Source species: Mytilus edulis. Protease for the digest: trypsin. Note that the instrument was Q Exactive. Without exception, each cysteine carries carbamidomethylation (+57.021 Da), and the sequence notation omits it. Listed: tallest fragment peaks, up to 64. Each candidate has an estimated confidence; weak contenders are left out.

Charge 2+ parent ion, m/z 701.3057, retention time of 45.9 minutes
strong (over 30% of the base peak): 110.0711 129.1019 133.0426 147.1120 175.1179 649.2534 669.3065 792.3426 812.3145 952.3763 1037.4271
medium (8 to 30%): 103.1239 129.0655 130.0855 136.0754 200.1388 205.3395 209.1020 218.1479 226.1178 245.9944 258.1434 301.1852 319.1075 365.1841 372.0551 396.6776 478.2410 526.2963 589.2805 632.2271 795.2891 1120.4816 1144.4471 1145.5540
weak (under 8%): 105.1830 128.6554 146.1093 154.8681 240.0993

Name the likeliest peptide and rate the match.
RDDFDYPQM[+15.9949]AK
Match probability: 99%

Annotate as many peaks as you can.
b5 at 649.2534; y1-H2O at 129.1019; prec-CH4SO++ at 669.3065; b6 at 812.3145; y1 at 147.1120; b8 at 1037.4271; y1-NH3 at 130.0855; imm Y at 136.0754; y3 at 365.1841; b5-NH3 at 632.2271; y3-CH4SO at 301.1852; y2-H2O at 200.1388; y2 at 218.1479; y5-CH4SO at 526.2963; b6-NH3 at 795.2891

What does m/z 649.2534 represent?
m/z: 649.2534 | Ion: b5 | Description: the first 5 residues (RDDFD), charge 1+

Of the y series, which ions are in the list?
y1, y2 and y3.